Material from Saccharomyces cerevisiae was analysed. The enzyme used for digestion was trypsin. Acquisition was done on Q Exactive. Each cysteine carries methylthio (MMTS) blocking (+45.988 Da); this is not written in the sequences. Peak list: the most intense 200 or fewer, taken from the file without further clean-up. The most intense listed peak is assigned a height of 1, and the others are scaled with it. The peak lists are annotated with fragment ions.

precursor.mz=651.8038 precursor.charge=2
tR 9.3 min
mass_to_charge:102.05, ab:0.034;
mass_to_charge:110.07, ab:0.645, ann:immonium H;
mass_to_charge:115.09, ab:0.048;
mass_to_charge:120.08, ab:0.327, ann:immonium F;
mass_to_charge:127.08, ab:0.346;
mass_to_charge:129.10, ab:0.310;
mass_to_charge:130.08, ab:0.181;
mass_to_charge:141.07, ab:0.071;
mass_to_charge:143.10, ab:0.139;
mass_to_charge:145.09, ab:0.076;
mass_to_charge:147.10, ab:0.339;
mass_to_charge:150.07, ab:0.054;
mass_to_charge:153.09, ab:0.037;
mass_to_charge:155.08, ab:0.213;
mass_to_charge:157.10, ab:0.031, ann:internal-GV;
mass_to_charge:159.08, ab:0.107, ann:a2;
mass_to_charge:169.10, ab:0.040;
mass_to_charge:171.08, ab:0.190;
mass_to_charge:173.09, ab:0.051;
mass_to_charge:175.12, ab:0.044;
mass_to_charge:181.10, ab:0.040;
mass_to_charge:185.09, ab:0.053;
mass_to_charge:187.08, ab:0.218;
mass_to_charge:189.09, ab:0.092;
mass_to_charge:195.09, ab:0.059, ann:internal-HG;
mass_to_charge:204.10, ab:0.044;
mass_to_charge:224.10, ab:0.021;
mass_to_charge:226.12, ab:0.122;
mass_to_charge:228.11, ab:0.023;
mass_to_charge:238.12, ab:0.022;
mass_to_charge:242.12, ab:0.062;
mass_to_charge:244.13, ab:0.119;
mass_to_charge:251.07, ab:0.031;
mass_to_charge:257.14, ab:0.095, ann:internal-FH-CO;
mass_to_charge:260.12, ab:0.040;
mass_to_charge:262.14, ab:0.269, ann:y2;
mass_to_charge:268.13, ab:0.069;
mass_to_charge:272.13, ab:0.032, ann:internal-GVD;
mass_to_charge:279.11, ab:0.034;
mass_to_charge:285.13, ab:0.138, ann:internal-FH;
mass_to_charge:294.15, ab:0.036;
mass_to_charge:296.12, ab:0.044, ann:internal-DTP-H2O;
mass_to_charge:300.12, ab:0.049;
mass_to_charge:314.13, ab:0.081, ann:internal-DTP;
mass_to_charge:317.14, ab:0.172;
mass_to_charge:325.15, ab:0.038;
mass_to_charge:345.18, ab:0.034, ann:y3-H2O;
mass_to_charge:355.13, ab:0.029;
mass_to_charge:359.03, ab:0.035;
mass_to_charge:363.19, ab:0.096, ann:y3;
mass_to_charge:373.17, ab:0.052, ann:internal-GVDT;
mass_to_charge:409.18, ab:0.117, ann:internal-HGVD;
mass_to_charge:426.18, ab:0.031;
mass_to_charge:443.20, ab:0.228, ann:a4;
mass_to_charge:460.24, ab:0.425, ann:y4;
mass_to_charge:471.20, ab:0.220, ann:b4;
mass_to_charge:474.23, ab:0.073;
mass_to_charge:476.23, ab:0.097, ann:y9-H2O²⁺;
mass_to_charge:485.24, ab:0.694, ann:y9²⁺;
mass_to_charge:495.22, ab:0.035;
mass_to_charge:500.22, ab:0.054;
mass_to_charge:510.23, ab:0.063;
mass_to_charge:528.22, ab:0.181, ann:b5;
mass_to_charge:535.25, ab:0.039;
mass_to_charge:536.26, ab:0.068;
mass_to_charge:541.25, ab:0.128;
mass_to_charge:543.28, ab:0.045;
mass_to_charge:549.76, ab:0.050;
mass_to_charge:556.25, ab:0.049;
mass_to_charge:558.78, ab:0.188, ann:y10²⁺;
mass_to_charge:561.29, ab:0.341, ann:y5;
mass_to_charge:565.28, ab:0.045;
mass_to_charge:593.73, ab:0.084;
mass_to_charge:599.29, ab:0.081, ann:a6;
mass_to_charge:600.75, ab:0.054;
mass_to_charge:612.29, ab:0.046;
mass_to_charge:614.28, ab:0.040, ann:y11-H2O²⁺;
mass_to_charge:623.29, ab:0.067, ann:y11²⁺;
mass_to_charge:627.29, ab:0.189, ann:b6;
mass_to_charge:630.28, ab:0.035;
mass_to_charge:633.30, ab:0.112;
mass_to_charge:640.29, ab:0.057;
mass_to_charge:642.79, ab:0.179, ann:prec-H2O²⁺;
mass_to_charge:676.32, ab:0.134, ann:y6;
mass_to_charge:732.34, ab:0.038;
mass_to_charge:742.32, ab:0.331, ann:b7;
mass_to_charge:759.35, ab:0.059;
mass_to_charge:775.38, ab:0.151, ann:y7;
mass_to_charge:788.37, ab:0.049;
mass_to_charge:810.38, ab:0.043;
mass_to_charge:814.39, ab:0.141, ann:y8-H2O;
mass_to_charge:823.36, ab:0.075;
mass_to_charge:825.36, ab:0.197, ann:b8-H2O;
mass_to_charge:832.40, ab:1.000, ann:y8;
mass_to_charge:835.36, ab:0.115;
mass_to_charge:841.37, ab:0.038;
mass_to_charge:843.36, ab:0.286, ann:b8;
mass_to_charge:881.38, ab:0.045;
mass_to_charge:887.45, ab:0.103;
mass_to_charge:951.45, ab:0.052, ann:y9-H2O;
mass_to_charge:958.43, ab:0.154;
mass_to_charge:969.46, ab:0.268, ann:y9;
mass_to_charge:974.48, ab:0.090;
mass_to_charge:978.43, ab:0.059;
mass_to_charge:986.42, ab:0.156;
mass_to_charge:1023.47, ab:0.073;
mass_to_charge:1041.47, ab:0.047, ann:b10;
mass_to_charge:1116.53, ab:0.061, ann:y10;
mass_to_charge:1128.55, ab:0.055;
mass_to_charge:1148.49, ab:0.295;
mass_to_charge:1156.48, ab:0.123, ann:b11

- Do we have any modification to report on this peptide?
  No modifications to list.

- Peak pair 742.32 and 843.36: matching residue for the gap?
  The residue matching the gap of 101.04 is threonine (T), residue mass 101.05.

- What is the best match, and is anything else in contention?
  GEFHGVDTPTDK
ID confidence: 0.99